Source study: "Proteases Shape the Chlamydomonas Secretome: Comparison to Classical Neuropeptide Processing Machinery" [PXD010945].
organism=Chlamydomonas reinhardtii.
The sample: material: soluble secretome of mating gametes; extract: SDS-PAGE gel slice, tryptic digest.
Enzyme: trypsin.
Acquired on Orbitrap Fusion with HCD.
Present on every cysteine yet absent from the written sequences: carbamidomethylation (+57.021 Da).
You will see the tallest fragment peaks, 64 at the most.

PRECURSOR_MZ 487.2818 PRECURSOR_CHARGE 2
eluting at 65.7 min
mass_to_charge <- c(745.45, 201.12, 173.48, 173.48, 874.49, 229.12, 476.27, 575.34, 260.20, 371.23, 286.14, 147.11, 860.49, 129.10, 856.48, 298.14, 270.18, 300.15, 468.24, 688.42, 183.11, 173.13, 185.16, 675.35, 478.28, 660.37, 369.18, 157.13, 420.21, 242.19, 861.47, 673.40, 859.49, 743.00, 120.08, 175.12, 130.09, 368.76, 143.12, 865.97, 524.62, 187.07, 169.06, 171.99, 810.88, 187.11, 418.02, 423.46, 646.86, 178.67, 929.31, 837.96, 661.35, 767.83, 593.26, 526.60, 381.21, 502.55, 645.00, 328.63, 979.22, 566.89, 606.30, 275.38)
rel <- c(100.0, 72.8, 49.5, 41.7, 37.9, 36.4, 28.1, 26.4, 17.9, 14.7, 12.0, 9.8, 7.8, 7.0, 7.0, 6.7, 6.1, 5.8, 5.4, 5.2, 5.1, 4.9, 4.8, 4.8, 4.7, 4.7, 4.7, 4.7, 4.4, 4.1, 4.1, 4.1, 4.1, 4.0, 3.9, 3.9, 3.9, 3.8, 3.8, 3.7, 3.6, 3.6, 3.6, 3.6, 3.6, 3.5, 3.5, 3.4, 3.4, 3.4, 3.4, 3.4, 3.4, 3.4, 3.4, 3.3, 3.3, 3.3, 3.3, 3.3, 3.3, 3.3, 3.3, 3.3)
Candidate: VEGLVSELK
Confidence: confident
Modifications: none
Chemical formula: C43H76N10O15
Monoisotopic mass: 972.5492 Da
Mass error: -0.1 ppm
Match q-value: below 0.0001
Protein match: Uncharacterized protein (CHLRE_12g528700v5, A0A2K3D4M6)
Location: 223-231
Species: Chlamydomonas reinhardtii
Ion assignments: y1-H2O at 129.10, y1-NH3 at 130.09, y1 at 147.11, internal-EG-H2O at 169.06, internal-EG at 187.07, internal-VS at 187.11, a2 at 201.12, b2 at 229.12, y2-H2O at 242.19, y2 at 260.20, internal-GLV at 270.18, b3 at 286.14, internal-EGL at 300.15, y3-H2O at 371.23, b4-H2O at 381.21, y4 at 476.27, precursor-H2O^2 at 478.28, y5 at 575.34, y6 at 688.42, y7 at 745.45, y8-H2O at 856.48, y8 at 874.49